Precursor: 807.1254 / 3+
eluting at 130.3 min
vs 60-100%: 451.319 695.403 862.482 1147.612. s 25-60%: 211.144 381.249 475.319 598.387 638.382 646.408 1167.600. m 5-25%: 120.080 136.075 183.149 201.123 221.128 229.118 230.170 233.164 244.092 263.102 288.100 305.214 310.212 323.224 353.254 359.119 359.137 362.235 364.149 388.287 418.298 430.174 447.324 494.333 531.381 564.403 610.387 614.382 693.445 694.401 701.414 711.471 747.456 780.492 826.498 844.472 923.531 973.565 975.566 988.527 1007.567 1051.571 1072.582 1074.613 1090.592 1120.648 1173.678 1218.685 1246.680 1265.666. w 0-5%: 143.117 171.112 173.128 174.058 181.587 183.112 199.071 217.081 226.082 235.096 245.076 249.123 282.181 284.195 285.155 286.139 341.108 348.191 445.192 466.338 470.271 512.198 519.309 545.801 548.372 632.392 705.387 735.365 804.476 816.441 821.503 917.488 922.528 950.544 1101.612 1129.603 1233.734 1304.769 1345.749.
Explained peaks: 120.080 [imm F] | 173.128 [internal VT-CO] | 183.112 [internal VT-H2O] | 199.071 [internal DT-H2O] | 201.123 [internal VT] | 217.081 [internal DT] | 221.128 [internal TF-CO] | 229.118 [internal LD] | 249.123 [internal TF] | 263.102 [internal FD] | 286.139 [internal LDG] | 305.214 [intact tag] | 348.191 [internal VTF] | 364.149 [internal TFD] | 418.298 [b(1)] | 445.192 [internal LDTD] | 451.319 [y(1)] | 531.381 [b(2)] | 598.387 [y(2)] | 646.408 [b(3)] | 711.471 [y(3)] | 747.456 [b(4)] | 826.498 [y(4)] | 844.472 [b(5)-H2O] | 862.482 [b(5)] | 973.565 [y(5)] | 975.566 [b(6)] | 1072.582 [b(7)-H2O] | 1074.613 [y(6)] | 1090.592 [b(7)] | 1129.603 [b(8)-H2O] | 1147.612 [b(8)] | 1173.678 [y(7)] | 1218.685 [a(9)] | 1246.680 [b(9)] | 1345.749 [b(10)]
Sequence: [+304.2071]-LLDTDLDGVVTFDLFK[+304.2071] (firm, 99%)
Modifications: a TMTpro tag on the N-terminus and a TMTpro tag on K16
Precursor error: +0.0 ppm
Protein: Calpain-1 catalytic subunit (Capn1, O35350)
Position in protein: 690-705

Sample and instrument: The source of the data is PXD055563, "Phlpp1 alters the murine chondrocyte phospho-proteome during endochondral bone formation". Material from Mus musculus was analysed. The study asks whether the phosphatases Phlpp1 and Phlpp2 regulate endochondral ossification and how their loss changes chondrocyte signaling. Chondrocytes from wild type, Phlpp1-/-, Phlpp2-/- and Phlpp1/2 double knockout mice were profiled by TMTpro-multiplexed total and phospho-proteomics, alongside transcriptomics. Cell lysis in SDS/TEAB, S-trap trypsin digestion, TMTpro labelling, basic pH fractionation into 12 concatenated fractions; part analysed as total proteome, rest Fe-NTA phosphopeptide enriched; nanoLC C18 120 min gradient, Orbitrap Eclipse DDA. Recorded for this sample: material: chondrocytes; extract: total protein (unenriched); fraction: 10. The proteins were cleaved with trypsin.